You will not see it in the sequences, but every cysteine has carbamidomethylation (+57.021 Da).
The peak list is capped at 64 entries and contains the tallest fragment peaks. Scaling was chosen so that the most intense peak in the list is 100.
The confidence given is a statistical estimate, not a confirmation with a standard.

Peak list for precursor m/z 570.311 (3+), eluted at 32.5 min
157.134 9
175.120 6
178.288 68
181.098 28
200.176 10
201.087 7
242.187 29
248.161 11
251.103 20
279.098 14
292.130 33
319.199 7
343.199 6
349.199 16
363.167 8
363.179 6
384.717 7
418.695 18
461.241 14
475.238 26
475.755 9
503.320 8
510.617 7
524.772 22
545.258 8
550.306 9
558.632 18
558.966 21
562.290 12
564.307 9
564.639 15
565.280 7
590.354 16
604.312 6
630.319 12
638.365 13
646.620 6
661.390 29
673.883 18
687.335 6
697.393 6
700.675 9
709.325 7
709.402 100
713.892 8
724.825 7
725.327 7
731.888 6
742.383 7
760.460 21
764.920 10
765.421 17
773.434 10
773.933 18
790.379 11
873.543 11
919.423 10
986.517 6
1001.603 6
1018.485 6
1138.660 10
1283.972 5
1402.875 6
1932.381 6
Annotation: y(2) at 248.16; y(3) at 319.20; y(5) at 503.32; y(6) at 590.35; y(7) at 661.39; y(8) at 760.46; y(9) at 873.54; y(10) at 1001.60; y(11) at 1138.66; y(12)^2 at 638.37; y(13)^2 at 673.88; y(14)^2 at 709.40; y(15)^2 at 773.43; b(2) at 292.13; b(3) at 363.17; b(7)^2 at 418.70; b(8)^2 at 475.24; b(9)^2 at 524.77; y(15)-NH3^2 at 764.92; b(12)-H2O^2 at 630.32; p-H2O^3 at 564.31; p-NH3^3 at 564.64; internal ASAL at 343.20; y(15)-NH3^2 isotope at 765.42; y(15)^2 isotope at 773.93
Candidates, best first:
* YQAAHHQLVASALATK	99%
Share of listed intensity explained: 50%
Protein match: 6-phospho-beta-glucosidase AscB (ascB, P24240)
Organism: Escherichia coli
Order not shown by the fragments: A12-L13, T15-K16

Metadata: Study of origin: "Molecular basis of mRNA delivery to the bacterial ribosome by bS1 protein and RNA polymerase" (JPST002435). The sample material stems from Escherichia coli. The sample: fraction: peptide SEC fraction 10. Proteolytic enzyme: trypsin. The spectra come from Orbitrap Fusion Lumos, and fragmentation was by HCD.